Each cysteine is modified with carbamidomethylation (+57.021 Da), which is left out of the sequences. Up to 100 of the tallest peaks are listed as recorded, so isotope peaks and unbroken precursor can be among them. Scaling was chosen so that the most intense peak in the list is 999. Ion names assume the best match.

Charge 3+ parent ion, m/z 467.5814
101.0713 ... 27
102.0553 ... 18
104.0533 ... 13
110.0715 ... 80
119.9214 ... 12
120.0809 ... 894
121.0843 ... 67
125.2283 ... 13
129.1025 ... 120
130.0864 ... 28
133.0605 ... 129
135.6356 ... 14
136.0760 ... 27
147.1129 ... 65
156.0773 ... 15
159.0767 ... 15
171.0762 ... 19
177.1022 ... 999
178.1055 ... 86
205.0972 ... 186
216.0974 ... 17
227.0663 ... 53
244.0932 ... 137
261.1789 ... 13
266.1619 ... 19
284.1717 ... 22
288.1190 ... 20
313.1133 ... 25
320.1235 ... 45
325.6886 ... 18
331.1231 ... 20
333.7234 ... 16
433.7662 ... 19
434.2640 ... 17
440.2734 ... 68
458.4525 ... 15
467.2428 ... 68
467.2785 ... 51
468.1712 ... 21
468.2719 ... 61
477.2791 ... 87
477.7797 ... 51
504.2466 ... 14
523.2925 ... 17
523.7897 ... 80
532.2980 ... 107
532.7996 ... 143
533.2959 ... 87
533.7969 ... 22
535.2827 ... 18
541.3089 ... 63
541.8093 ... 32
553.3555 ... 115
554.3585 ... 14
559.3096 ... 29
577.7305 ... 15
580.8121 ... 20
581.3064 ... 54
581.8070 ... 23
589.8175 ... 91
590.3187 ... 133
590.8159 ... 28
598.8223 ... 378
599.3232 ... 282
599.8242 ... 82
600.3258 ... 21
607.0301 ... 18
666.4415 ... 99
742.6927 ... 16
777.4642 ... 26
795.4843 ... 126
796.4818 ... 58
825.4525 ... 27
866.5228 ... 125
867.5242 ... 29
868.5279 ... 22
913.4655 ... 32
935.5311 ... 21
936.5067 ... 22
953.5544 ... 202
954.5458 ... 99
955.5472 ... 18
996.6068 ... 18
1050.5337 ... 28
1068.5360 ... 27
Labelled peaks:
- 147.1129: y1 +K
- 284.1717: y2 +H
- 440.2734: y3 +R
- 553.3555: y4 +L
- 666.4415: y5 +L
- 333.7234: y5²⁺
- 795.4843: y6 +E
- 866.5228: y7 +A
- 433.7662: y7²⁺
- 953.5544: y8 +S
- 477.2791: y8²⁺
- 541.3089: y9²⁺ +Q
- 598.8223: y10²⁺ +D
- 205.0972: b2 +GF
- 320.1235: b3 +D
- 129.1025: y1-H2O
- 130.0864: y1-NH3
- 266.1619: y2-H2O
- 532.7996: y9-NH3²⁺
- 589.8175: y10-H2O²⁺
- 177.1022: a2
- 159.0767: SA internal
- 216.0974: QS internal
- 244.0932: DQ internal
- 288.1190: SAE internal
- 313.1133: DQS-H2O internal
- 331.1231: DQS internal
- 101.0713: Q immonium
- 102.0553: E immonium
- 110.0715: H immonium
- 120.0809: F immonium
- 121.0843: F immonium M+1
- 178.1055: a2 M+1
- 434.2640: y7²⁺ M+1
- 477.7797: y8²⁺ M+1
- 541.8093: y9²⁺ M+1
- 554.3585: y4 M+1
- 590.3187: y10-H2O²⁺ M+1
- 590.8159: y10-H2O²⁺ M+2
- 599.3232: y10²⁺ M+1
- 599.8242: y10²⁺ M+2
- 600.3258: y10²⁺ M+3
- 796.4818: y6 M+1
- 867.5242: y7 M+1
- 868.5279: y7 M+2
ID: GFDQSAELLRHK, probability 0.99
Precursor error: +1.1 ppm
Intensity explained: 79%
Species: Homo sapiens

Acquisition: This sample is of Homo sapiens origin. The sample: strain: U2OS; extract: His10-SUMO-2 conjugate purification (denaturing). The protease here was trypsin. The fragments were produced by HCD.